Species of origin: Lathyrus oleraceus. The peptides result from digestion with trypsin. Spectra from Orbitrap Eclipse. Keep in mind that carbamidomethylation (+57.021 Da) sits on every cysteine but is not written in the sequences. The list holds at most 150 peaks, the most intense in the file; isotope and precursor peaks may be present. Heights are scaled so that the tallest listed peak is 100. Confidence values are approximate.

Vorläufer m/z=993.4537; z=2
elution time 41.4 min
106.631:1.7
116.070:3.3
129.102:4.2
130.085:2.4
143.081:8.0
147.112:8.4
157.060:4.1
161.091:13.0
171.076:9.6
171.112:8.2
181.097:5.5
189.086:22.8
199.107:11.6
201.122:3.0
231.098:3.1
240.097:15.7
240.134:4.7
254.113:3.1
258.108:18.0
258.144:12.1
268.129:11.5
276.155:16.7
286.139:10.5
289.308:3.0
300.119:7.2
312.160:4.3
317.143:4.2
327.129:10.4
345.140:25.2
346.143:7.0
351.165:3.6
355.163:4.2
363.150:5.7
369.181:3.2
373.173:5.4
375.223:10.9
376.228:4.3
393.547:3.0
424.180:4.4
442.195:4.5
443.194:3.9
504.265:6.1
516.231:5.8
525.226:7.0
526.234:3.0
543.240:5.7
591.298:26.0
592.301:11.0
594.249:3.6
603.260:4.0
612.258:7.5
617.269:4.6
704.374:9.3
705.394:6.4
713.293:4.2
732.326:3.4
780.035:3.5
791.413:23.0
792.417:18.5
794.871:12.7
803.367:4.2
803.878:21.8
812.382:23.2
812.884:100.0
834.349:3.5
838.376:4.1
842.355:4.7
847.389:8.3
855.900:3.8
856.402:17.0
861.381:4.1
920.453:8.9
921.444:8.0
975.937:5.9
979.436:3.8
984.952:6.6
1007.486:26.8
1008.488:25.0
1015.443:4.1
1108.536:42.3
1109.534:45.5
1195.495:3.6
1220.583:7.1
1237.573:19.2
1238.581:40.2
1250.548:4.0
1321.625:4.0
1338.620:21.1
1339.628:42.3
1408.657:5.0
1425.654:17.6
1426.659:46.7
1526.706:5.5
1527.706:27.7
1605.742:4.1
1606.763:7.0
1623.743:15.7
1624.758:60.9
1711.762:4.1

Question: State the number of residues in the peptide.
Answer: Residue count: 19.

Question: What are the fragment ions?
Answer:
- y1+, 147.112
- y2+, 276.155
- y3+, 375.223
- y4+, 504.265
- y5+, 591.298
- y6+, 704.374
- y7+, 791.413
- y8+, 920.453
- y9+, 1007.486
- y10+, 1108.536
- y11+, 1237.573
- y12+, 1338.620
- y13+, 1425.654
- y14+, 1526.706
- y15+, 1623.743
- y15++, 812.382
- y16++, 855.900
- b2+, 189.086
- b4+, 363.150
- b12+, 1195.495
- y1-H2O+, 129.102
- y1-NH3+, 130.085
- y2-H2O+, 258.144
- y15-H2O+, 1605.742
- y15-H2O++, 803.367
- y16-NH3++, 847.389
- b2-H2O+, 171.076
- b3-H2O+, 258.108
- b4-H2O+, 345.140
- b5-H2O+, 442.195
- b6-H2O+, 543.240
- a2+, 161.091
- internal-PT-CO, 171.112
- internal-PT-H2O, 181.097
- internal-PT, 199.107
- internal-SL, 201.122
- internal-TE, 231.098
- internal-SPT-H2O, 268.129
- internal-SPT, 286.139
- internal-TSSP, 373.173
- internal-PTSTE, 516.231
- b4-H2O+ 13C, 346.143
- y3+ 13C, 376.228
- y5+ 13C, 592.301
- y7+ 13C, 792.417
- y9+ 13C, 1008.488
- y10+ 13C, 1109.534

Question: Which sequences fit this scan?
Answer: {"STSSPTSTETSESLSEVEK": 0.99}